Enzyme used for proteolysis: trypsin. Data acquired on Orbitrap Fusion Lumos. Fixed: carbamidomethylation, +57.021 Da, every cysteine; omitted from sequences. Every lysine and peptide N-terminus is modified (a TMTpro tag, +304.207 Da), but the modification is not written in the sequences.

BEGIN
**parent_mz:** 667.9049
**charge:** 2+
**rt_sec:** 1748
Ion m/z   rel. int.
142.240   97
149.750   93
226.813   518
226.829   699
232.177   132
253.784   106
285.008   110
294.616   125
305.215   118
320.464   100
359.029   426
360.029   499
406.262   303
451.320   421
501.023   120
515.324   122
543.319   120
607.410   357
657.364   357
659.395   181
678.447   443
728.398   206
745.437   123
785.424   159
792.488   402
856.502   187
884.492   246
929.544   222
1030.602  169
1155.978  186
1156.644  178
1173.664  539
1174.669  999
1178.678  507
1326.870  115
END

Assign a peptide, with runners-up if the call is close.
THNAGVK
Probability: 0.99

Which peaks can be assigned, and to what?
- 678.447: y4
- 451.320: y1
- 792.488: y5
- 607.410: y3
- 657.364: b3
- 406.262: b1
- 884.492: b6
- 929.544: y6
- 728.398: b4
- 856.502: a6
- 659.395: precursor-NH3^2
- 785.424: b5
- 515.324: a2
- 543.319: b2
- 305.215: cleaved tag

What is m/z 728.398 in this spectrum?
mz=728.398; ion=b4; description=the first 4 residues (THNA), charge 1+

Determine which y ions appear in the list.
y1, y3, y4, y5 and y6.

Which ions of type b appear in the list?
b1, b2, b3, b4, b5 and b6.